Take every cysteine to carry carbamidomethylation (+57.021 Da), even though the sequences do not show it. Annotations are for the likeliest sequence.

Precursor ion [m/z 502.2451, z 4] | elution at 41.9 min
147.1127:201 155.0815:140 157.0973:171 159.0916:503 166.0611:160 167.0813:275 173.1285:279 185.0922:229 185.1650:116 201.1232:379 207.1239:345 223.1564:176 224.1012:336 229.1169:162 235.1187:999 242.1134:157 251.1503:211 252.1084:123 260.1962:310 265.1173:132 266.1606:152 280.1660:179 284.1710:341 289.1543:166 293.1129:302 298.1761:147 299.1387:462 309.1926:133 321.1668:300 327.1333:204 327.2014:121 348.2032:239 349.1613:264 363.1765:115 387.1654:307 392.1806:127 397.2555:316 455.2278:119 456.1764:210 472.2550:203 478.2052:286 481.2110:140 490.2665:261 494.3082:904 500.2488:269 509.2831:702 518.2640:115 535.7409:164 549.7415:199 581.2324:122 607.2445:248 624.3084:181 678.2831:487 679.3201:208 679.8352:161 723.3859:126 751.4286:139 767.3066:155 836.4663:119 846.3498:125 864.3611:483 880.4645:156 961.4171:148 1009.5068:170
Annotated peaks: 494.3082 (y4+), 159.0916 (imm W), 224.1012 (GPS-H2O internal), 397.2555 (y3+), 260.1962 (y2+), 387.1654 (b4-H2O+), 478.2052 (PGGHE internal), 500.2488 (b5-H2O+), 349.1613 (PGGH internal), 490.2665 (a5+), 607.2445 (PGGHEE internal), 348.2032 (PHI internal), 251.1503 (y6+++), 147.1127 (y1+), 280.1660 (PSL-H2O internal), 1009.5068 (y8+), 242.1134 (GPS internal), 880.4645 (y7+), 298.1761 (PSL internal), 751.4286 (y6+), 252.1084 (GGH internal), 518.2640 (b5+)
Peptide candidates: {"YGPSLMPGGHEEAWPHIK": "90%"}
Modifications: none | Formula: C92H132N24O25S | Monoisotopic mass: 2004.9516 Da | Precursor error: -0.2 ppm | Intensity explained: 37% | Bonds covered: 8 of 17 | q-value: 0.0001 | Source protein: 6-phosphogluconate dehydrogenase, decarboxylating (MMYC01_202866, A0A175W9A6) | Observed mass: 2004.951 Da
Probably mixed in: YYEVILVDPQHK/3 at m/z 501.93, with 284.1710 (y2+), 327.1333 (b2+), 456.1764 (b3+), 509.2831 (y4+), 624.3084 (y5+), 836.4663 (y7+)

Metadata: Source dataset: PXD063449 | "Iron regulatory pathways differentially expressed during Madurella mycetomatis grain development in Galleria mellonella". Organism of origin: Madurella mycetomatis. Digestion protease: trypsin. Spectra were acquired by HCD fragmentation; the instrument was Q Exactive.